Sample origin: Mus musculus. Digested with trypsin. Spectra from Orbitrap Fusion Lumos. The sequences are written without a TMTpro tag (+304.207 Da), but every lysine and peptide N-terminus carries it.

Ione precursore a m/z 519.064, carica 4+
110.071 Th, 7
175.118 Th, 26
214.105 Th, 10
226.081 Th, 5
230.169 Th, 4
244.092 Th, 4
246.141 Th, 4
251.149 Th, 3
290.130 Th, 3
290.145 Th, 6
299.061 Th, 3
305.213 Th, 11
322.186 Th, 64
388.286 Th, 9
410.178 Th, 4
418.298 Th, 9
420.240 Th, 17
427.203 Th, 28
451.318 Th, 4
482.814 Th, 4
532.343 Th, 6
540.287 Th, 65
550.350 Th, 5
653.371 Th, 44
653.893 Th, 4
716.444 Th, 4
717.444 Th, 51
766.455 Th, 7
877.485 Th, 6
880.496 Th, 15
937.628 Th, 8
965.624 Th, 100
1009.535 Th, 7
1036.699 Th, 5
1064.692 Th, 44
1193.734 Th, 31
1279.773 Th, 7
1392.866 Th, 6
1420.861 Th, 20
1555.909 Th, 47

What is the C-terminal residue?
Arginine [R].

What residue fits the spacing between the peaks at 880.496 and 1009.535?
The difference is 129.039, which corresponds to glutamate (E), residue mass 129.043.

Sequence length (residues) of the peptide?
It has 12 residues.

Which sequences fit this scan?
DLKVENILLHDR [near certain, 99%]

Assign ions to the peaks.
imm H (110.07); y1 (175.12); y3++ (214.11); int(EN-H2O) (226.08); int(EN) (244.09); int(LH) (251.15); y2 (290.15); whole tag (305.21); y3-NH3 (410.18); b1 (420.24); y3 (427.20); y4 (540.29); y5 (653.37); y6 (766.46); y7 (880.50); a3 (937.63); b3 (965.62); y8 (1009.54); a4 (1036.70); b4 (1064.69); b5 (1193.73); a7 (1392.87); b7 (1420.86)

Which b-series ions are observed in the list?
b1, b3, b4, b5 and b7.

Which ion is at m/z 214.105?
m/z 214.105 is y3++: the last 3 residues (HDR), charge 2+.

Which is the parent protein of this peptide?
AP2-associated protein kinase 1 (Aak1, Q3UHJ0), residues 176 to 187.